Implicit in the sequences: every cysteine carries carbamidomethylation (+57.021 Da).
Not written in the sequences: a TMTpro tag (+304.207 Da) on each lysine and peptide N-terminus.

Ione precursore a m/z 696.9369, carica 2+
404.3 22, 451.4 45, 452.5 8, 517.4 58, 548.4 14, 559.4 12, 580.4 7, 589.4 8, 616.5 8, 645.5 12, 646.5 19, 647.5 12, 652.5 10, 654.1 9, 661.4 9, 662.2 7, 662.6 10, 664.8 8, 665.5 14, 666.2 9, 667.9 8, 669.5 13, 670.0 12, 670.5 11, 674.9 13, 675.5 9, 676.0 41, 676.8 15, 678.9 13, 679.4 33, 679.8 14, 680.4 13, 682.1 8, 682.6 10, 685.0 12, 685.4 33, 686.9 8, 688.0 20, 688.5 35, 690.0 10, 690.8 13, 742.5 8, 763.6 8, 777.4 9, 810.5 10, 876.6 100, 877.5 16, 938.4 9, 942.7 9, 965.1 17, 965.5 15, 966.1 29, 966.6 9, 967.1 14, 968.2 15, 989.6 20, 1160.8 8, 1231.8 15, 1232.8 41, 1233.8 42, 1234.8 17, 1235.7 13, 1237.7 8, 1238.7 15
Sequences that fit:
* VLVDNPK (confidence 0.98)
Chemical formula: C51[13C]14H111N11[15N]4O17 | Precursor error: -2.9 ppm | Intensity explained: 31% | Cleavages seen: 6 of 6 | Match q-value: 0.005 | Precursor neutral mass: 1391.859 Da | Order not shown by the fragments: none
Ions assigned:
404.3 22 "b1", 451.4 45 "y1", 452.5 8 "y1 iso1", 517.4 58 "b2", 548.4 14 "y2", 559.4 12 "unassigned", 580.4 7 "unassigned", 589.4 8 "unassigned", 616.5 8 "b3", 645.5 12 "unassigned", 646.5 19 "unassigned", 647.5 12 "unassigned", 652.5 10 "unassigned", 654.1 9 "unassigned", 661.4 9 "unassigned", 662.2 7 "unassigned", 662.6 10 "y3", 664.8 8 "unassigned", 665.5 14 "unassigned", 666.2 9 "unassigned", 667.9 8 "unassigned", 669.5 13 "unassigned", 670.0 12 "unassigned", 670.5 11 "unassigned", 674.9 13 "unassigned", 675.5 9 "unassigned", 676.0 41 "unassigned", 676.8 15 "unassigned", 678.9 13 "unassigned", 679.4 33 "unassigned", 679.8 14 "unassigned", 680.4 13 "unassigned", 682.1 8 "unassigned", 682.6 10 "unassigned", 685.0 12 "unassigned", 685.4 33 "unassigned", 686.9 8 "unassigned", 688.0 20 "precursor-H2O(2+)", 688.5 35 "unassigned", 690.0 10 "unassigned", 690.8 13 "unassigned", 742.5 8 "unassigned", 763.6 8 "unassigned", 777.4 9 "y4", 810.5 10 "unassigned", 876.6 100 "y5", 877.5 16 "y5 iso1", 938.4 9 "unassigned", 942.7 9 "b6", 965.1 17 "unassigned", 965.5 15 "unassigned", 966.1 29 "unassigned", 966.6 9 "unassigned", 967.1 14 "unassigned", 968.2 15 "unassigned", 989.6 20 "y6", 1160.8 8 "unassigned", 1231.8 15 "unassigned", 1232.8 41 "unassigned", 1233.8 42 "unassigned", 1234.8 17 "unassigned", 1235.7 13 "unassigned", 1237.7 8 "unassigned", 1238.7 15 "unassigned"

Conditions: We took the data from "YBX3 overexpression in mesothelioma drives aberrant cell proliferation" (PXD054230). The material is from Homo sapiens. Experimental condition: material: cultured cells; extract: OOPS interface (RNA-bound proteins); mixed conditions: mesothelioma patient-derived cell lines 7T, 8T, 13T and healthy primary control cells. Cleaved with trypsin. Peptides were fragmented with CID and the spectra were recorded on Orbitrap Fusion Lumos. Fragment masses are of low resolution, good to about 0.5 m/z.